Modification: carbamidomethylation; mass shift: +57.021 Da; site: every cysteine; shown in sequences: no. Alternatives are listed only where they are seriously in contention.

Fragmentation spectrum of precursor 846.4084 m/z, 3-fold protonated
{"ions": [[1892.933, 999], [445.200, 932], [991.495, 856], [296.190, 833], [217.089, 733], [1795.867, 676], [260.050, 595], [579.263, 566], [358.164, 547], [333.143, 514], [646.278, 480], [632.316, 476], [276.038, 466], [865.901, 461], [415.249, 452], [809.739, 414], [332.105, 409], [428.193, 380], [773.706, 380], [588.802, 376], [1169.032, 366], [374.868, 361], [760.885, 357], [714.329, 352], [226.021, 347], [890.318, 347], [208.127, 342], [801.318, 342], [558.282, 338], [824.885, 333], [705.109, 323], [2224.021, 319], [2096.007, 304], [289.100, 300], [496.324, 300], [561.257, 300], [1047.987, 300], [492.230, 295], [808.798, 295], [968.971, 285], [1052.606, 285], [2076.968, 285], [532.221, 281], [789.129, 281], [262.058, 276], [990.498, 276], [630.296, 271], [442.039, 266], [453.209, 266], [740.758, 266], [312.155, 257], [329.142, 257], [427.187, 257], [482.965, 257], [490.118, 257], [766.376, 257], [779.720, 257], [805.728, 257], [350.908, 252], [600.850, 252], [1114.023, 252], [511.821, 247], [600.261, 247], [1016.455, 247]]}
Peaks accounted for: y4 = 492.230 | y5 = 579.263 | y14++ = 760.885 | y17 = 1795.867 | y18 = 1892.933 | y20++ = 1047.987 | y21 = 2224.021 | y22++ = 1169.032 | b5 = 558.282 | y5-H2O = 561.257 | y20-H2O = 2076.968
Possible identities:
- LSIEDSPTSSADSKPKESVSSEEK [0.90]
Calculated mass: 2536.2028 Da
Precursor mass error: +0.2 ppm
Bond coverage: 9 of 23
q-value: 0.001
Source protein: Lon protease homolog, mitochondrial (PIM1, P36775)
Position in protein: 841-864
Taxon: Saccharomyces cerevisiae
Measured neutral mass: 2536.203 Da
Stretches of unproven order: L1-S2, T8-S10, A11-V19, S21-K24

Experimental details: Organism(s): Saccharomyces cerevisiae. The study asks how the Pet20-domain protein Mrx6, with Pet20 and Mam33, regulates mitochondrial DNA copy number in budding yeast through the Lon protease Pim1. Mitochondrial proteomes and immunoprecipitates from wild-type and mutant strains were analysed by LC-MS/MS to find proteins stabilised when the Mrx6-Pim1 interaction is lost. Experimental condition: material: mitochondria. Proteolysis: trypsin. The instrument used was impact II. Multiply charged fragments may be listed at their singly charged m/z, since the data were charge-deconvoluted.